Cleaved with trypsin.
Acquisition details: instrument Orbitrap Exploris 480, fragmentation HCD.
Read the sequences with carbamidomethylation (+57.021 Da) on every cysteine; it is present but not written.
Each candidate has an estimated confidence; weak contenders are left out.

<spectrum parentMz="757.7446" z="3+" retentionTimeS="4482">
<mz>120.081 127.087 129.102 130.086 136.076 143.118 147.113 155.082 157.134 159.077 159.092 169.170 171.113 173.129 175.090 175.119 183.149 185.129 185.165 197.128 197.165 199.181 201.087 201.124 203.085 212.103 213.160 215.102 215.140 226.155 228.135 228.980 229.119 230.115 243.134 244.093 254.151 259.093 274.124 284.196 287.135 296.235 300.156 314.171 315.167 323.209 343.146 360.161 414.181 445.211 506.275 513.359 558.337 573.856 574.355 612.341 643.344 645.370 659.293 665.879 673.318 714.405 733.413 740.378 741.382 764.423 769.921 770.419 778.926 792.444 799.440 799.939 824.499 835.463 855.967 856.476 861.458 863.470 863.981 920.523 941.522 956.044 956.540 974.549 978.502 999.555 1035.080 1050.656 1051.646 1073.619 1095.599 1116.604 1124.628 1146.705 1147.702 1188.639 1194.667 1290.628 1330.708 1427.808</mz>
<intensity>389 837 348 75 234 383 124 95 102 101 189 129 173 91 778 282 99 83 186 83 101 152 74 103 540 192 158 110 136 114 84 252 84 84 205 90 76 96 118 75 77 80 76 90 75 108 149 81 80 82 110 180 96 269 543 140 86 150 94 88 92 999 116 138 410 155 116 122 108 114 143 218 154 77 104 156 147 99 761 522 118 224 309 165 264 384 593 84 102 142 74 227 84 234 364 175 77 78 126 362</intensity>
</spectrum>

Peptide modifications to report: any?
No.

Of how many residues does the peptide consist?
It has 21 residues.

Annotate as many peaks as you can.
y12++	714.41
a2+	175.09
y15++	863.98
y19++	1035.08
b2+	203.09
y16++	920.52
y18++	999.56
y12+	1427.81
y8-H2O+	956.54
y1+	175.12
y17++	956.04
internal ASA-H2O	212.10
y8+	974.55
b4-H2O+	343.15
y7+	861.46
y9+	1073.62
y13-NH3++	770.42
b3+	274.12
y6+	733.41
b15++	769.92
y4+	506.28
y13++	778.93
y11++	665.88
internal ASA	230.12
b5-H2O+	414.18
y14++	835.46
internal GLE	300.16
internal LGL	284.20

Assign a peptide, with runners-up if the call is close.
AMASALGLEPKEVLQNIMSIR
Reliability: 99%

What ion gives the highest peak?
mz=714.405; ion=y12++; description=the last 12 residues (PKEVLQNIMSIR), charge 2+

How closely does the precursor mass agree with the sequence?
The m/z calculates to 757.7448, so the error is -0.3 ppm.

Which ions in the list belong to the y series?
y1, y4, y6, y7, y8, y9, y11, y12, y13, y14, y15, y16, y17, y18 and y19.